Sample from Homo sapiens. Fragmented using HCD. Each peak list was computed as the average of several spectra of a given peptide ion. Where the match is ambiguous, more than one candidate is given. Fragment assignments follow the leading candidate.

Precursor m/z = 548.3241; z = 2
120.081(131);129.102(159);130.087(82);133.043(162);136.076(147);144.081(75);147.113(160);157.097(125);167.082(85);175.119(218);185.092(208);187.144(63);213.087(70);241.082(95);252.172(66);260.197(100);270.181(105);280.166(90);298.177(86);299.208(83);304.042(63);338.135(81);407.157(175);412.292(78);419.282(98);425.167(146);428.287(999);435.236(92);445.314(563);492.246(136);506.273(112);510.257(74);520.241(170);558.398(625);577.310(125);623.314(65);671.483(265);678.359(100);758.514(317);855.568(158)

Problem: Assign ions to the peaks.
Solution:
147.113,y1
260.197,y2
445.314,y4
558.398,y5
671.483,y6
758.514,y7
855.568,y8
428.287,y8(2+)
241.082,b2
338.135,b3
425.167,b4
129.102,y1-H2O
130.087,y1-NH3
419.282,y8-H2O(2+)
407.157,b4-H2O
520.241,b5-H2O
213.087,a2
157.097,PS-CO internal
167.082,PS-H2O internal
185.092,PS internal
280.166,PSI-H2O internal
298.177,PSI internal
299.208,IGK internal
412.292,IIGK internal

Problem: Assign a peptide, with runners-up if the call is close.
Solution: Q[Gln->pyro-Glu]EPSIIGKLK
Assignment confidence: confident

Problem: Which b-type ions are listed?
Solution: b2, b3 and b4.

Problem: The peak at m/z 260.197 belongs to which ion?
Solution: Peak at m/z 260.197, assigned y2: the last 2 residues (LK), charge 1+.

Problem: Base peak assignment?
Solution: The identity of the m/z 428.287 peak is y8(2+): the last 8 residues (PSIIGKLK), charge 2+.

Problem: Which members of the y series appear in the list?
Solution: y1, y2, y4, y5, y6, y7 and y8.